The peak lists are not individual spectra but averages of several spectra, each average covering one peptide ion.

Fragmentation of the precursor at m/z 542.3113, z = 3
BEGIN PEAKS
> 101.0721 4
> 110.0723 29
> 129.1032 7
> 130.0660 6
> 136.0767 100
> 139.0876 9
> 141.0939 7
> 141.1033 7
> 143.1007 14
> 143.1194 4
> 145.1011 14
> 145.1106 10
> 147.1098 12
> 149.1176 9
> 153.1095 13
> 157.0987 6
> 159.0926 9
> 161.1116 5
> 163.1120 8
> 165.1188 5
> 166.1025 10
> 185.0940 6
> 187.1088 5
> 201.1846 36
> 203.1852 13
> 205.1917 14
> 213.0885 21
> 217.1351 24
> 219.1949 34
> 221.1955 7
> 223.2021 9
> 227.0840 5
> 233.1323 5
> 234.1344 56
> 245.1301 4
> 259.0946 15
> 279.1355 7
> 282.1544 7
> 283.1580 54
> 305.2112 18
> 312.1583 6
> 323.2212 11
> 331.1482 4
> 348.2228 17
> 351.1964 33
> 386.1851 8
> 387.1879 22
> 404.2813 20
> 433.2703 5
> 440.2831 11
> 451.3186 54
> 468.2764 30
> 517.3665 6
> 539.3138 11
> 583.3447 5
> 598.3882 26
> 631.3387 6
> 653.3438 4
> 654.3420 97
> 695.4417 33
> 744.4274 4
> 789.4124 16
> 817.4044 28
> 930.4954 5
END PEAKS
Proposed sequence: [+304.2054]-YADYLPFK[+304.2054]
Match probability: 99%
Modified residues: an iTRAQ 8-plex tag on the N-terminus and an iTRAQ 8-plex tag on K8
Theoretical neutral mass: 1623.9122 Da
Share of listed intensity explained: 41%
Protein: tRNA modification GTPase MnmE (mnmE, P25522)
Location: 45-52
Organism: Escherichia coli
Explained peaks: 136.0767: Imm-Y; 654.3420: b3; 451.3186: y1; 695.4417: y3; 468.2764: b1; 817.4044: b4; 598.3882: y2; 305.2112: cleaved tag; 348.2228: y3(2+); 789.4124: a4; 440.2831: a1; 539.3138: b2; 930.4954: b5

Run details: The sample was prepared from Escherichia coli. Frag. method: HCD.